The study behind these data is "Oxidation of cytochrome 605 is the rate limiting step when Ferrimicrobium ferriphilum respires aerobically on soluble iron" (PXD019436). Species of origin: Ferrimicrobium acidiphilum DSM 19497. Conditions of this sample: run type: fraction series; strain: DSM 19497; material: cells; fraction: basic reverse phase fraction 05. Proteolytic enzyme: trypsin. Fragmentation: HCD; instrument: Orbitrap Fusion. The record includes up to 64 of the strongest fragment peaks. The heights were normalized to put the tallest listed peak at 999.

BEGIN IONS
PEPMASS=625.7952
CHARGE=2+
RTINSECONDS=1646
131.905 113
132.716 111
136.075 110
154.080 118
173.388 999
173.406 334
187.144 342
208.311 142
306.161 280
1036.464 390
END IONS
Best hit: TLEDGWKDMR [tentative, 60%]
Fragment annotation: y2 (306.161); y8 (1036.464); a2 (187.144)